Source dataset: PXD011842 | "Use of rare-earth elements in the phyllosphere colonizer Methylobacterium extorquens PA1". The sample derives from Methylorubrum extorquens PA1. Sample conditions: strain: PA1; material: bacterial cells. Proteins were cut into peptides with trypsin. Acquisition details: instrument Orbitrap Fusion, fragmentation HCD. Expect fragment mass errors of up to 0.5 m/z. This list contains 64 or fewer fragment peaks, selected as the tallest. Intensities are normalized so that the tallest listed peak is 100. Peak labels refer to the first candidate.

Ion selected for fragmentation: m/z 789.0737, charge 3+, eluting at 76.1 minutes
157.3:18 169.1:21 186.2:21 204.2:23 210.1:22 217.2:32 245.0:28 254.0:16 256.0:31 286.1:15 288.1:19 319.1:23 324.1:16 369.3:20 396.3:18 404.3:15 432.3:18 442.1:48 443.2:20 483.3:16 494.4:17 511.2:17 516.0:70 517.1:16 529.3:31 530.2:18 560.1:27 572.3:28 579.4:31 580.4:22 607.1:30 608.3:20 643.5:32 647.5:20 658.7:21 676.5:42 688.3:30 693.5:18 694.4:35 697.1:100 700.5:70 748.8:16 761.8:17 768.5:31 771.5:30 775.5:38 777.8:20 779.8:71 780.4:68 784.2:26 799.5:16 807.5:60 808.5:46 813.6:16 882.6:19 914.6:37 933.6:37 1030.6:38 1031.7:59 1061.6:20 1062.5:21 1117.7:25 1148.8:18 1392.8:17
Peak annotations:
204.2,y2+ +GK
319.1,y3+ +D
432.3,y4+ +I
579.4,y5+ +F
775.5,y7+ +PV
933.6,y9+ +SA
1030.6,y10+ +P
516.0,y10++
1117.7,y11+ +S
779.8,y16++
494.4,b5+
694.4,b7+ +IS
807.5,b8+ +L
404.3,b8++
1062.5,b11+ +PGT
186.2,y2-H2O+
Candidates:
  HADIGISLPGTGESPSAPVFIDGK, 0.99
Modified residues: none
Theoretical neutral mass: 2364.1961 Da
Intensity explained: 29%
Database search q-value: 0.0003
Protein match: 4-hydroxy-3-methylbut-2-en-1-yl diphosphate synthase (flavodoxin) (ispG, A0A2N9AUL0)
Precursor neutral mass: 2364.199 Da
Order not shown by the fragments: H1-G5, I6-S7, P9-T11, G12-E13, S16-A17, P18-V19, G23-K24